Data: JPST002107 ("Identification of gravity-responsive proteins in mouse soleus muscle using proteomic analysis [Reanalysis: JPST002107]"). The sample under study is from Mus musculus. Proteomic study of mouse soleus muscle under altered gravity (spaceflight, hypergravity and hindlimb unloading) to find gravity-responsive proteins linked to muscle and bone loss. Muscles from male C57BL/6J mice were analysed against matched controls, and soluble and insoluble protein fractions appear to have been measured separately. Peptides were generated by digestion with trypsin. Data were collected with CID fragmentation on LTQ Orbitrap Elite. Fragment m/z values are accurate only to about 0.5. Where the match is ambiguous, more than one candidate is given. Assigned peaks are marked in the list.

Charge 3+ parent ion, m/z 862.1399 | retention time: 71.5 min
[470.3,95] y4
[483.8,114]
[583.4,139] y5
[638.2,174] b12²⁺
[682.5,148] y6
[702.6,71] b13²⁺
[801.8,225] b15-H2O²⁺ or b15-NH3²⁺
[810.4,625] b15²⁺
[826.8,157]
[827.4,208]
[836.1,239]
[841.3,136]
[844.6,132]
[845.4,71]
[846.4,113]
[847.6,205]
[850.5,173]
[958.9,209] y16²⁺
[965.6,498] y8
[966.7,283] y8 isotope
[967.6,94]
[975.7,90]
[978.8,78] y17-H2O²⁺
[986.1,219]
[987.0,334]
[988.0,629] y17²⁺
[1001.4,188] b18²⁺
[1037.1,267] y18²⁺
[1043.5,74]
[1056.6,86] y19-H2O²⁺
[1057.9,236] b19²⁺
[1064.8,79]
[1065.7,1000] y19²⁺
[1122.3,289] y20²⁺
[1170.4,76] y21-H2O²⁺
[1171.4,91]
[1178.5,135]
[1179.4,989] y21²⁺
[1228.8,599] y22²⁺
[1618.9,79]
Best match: KVNLGVGAYRTDESQ(deam)PWVLPVVR
Match confidence: moderate